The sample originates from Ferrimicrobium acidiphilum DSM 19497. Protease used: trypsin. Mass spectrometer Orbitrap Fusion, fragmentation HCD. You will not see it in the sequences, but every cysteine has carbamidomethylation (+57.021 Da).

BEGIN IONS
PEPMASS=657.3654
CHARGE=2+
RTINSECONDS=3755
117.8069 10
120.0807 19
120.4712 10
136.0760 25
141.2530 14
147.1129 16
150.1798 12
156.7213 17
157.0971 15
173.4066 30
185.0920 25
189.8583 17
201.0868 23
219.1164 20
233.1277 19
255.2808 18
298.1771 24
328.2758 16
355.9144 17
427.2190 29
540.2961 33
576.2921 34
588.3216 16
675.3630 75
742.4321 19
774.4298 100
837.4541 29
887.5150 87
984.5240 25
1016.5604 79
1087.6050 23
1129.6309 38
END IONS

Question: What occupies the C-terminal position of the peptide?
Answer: R (arginine).

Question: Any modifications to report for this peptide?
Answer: No, none to report.

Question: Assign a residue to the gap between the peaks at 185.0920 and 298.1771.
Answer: Measured gap 113.0851 versus residue mass 113.0841: a match to leucine or isoleucine (L/I).

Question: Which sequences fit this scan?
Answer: SPLELVVCQIR, probability 99%

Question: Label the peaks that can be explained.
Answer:
576.29  y4
675.36  y5
774.43  y6
887.52  y7
1016.56  y8
1129.63  y9
185.09  b2
298.18  b3
427.22  b4
540.30  b5
157.10  a2

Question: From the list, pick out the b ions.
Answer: b2, b3, b4 and b5.

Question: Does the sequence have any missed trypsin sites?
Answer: No, none.

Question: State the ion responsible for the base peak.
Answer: mz=774.4298; ion=y6; description=the last 6 residues (VVCQIR), charge 1+